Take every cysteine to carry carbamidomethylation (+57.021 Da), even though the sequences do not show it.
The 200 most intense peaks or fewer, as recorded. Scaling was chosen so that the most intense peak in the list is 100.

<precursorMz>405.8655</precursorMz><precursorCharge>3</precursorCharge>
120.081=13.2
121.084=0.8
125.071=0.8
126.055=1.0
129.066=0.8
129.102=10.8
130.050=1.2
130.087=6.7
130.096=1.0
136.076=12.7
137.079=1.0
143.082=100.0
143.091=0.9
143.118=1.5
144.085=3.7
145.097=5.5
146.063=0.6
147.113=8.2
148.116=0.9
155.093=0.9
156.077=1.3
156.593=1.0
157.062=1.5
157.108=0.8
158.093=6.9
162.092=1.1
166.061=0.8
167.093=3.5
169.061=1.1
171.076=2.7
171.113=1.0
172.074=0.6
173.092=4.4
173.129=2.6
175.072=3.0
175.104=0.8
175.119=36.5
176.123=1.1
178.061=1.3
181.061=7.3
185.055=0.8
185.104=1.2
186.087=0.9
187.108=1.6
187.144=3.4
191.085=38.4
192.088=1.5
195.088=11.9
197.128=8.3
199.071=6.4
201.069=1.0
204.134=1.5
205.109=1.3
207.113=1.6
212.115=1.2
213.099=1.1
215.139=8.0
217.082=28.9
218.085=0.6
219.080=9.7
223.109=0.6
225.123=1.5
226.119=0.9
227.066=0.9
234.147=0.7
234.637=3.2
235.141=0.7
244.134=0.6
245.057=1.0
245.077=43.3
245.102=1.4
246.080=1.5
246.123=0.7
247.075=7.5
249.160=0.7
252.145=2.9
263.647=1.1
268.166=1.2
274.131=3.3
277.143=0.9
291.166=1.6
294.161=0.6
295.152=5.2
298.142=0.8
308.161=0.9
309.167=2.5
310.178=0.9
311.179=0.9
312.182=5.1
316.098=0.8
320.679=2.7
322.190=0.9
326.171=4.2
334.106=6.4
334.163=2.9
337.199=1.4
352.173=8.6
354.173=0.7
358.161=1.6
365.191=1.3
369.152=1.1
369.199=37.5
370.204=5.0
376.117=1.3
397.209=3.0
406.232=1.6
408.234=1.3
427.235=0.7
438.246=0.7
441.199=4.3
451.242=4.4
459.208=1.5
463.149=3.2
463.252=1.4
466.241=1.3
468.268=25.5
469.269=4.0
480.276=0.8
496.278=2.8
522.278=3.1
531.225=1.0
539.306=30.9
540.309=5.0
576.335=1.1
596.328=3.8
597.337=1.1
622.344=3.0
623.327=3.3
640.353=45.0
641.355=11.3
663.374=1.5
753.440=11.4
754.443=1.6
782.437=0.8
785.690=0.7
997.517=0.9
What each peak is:
175.119	y1
312.182	y2
156.593	y2^2+
369.199	y3
185.104	y3^2+
468.268	y4
234.637	y4^2+
539.306	y5
640.353	y6
320.679	y6^2+
753.440	y7
219.080	b2
334.106	b3
463.149	b4
157.108	y1-H2O
158.093	y1-NH3
295.152	y2-NH3
352.173	y3-NH3
451.242	y4-NH3
522.278	y5-NH3
622.344	y6-H2O
623.327	y6-NH3
201.069	b2-H2O
316.098	b3-H2O
191.085	a2
143.118	internal AV-CO
145.097	internal TA-CO
167.093	internal GH-CO
171.113	internal AV
173.092	internal TA
187.144	internal IT-CO
195.088	internal GH
197.128	internal IT-H2O
215.139	internal IT
217.082	internal DE-CO
227.066	internal DE-H2O
245.077	internal DE
247.075	internal MD
358.161	internal DEI
365.191	internal AVGH
376.117	internal MDE
459.208	internal DEIT
176.123	y1 iso1
192.088	a2 iso1
218.085	internal DE-CO iso1
235.141	y4^2+ iso1
246.080	internal DE iso1
370.204	y3 iso1
469.269	y4 iso1
540.309	y5 iso1
641.355	y6 iso1
754.443	y7 iso1
Sequence: SMDEITAVGHR
Chance of being right: 0.99
Alternatives: none in contention
Mods: none
Calculated mass: 1214.5714 Da
Error: +2.7 ppm
Intensity explained: 63%
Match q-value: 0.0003
Source protein: Acetate kinase (ackA, Q73P66)
Position in protein: 81-91

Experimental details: The biological source of the sample is Treponema denticola ATCC 35405. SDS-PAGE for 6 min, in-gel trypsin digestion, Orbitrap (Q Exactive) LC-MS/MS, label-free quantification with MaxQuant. The protease here was trypsin. Acquired on Q Exactive with HCD.